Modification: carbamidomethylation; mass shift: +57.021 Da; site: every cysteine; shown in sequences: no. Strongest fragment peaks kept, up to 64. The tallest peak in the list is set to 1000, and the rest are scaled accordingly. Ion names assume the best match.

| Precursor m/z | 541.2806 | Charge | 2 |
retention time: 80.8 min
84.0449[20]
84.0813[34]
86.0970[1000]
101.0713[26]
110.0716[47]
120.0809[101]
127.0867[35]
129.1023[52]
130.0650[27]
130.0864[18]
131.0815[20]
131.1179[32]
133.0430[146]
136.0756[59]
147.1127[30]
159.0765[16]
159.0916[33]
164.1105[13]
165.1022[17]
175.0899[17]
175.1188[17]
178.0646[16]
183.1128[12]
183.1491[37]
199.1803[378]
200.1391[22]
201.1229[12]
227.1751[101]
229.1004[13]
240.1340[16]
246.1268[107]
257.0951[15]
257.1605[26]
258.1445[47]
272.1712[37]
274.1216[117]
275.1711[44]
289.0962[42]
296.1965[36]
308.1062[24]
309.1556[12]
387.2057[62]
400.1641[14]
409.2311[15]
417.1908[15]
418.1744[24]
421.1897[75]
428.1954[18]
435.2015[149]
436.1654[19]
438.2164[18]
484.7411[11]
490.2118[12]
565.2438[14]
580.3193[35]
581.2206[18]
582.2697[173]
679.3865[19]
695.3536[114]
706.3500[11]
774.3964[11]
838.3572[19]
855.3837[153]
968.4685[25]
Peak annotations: Q-NH3 immonium 84.0449; K-NH3 immonium 84.0813; L/I immonium 86.0970; Q immonium 101.0713; F immonium 120.0809; y_1-H2O 129.1023; y_1-NH3 130.0864; C(cam) immonium 133.0430; y_1 147.1127; a_2 199.1803; b_2 227.1751; internal LC-CO 246.1268; y_2-H2O 257.1605; y_2-NH3 258.1445; internal LC 274.1216; y_2 275.1711; internal CQ 289.0962; internal FC 308.1062; b_3 387.2057; y_3-H2O 417.1908; y_3-NH3 418.1744; internal CLF 421.1897; y_6²⁺ 428.1954; y_3 435.2015; internal FCQ 436.1654; y_7²⁺ 484.7411; y_4-NH3 565.2438; internal CLFC 581.2206; y_4 582.2697; y_5 695.3536; y_6-NH3 838.3572; y_6 855.3837; y_7 968.4685
Matches: {"ILCLFCQK": 0.99}
Modified residues: only the fixed ones
Calculated monoisotopic mass: 1080.5460 Da
Precursor mass error: +0.6 ppm
Bonds covered: 7 of 7
Protein: Aldehyde dehydrogenase 16 family, member A1 (aldh16a1, A0A8C4HNL2)
Protein's organism: Dicentrarchus labrax
Residues whose order the peaks leave open: none

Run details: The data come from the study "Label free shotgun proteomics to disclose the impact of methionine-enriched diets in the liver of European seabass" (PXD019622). The biological material was derived from Dicentrarchus labrax. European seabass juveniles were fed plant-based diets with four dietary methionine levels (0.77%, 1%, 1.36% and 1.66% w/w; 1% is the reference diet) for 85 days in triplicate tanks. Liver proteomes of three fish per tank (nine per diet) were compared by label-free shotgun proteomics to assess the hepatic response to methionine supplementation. Sample conditions: material: liver; time: 85 days of feeding. Proteins were cut into peptides with trypsin. Instrument = Q Exactive.